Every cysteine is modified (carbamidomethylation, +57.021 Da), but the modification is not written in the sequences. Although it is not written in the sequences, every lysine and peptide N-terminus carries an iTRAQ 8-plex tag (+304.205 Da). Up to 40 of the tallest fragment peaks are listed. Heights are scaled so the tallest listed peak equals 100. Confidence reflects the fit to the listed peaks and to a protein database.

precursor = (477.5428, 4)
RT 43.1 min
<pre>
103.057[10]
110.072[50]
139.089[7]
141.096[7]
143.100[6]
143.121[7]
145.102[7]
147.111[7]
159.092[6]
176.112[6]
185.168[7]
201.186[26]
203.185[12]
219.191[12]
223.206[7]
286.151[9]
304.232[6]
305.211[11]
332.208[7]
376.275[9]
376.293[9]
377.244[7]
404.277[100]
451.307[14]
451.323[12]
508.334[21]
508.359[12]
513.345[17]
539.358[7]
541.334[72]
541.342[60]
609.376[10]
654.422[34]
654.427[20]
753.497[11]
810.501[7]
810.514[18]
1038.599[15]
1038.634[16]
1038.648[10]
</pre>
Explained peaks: 110.072 H immonium, 305.211 cleaved tag, 376.293 a_1+, 377.244 b_4++, 404.277 b_1+, 451.323 y_1+, 508.334 y_2+, 513.345 a_2+, 541.342 b_2+, 609.376 y_3+, 654.422 b_3+, 753.497 b_4+, 810.514 b_5+, 1038.634 b_7+
Assignment: VHLVGIDIFTGK
Confidence: confident, 99%
Modified residues: only the fixed ones
Explained intensity: 54%
Bond coverage: 9 of 11
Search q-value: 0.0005
Order not fixed by the main ion series: I6-D7, I8-F9

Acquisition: Species: Felis catus. Protease used: trypsin. These spectra were measured on TripleTOF 5600.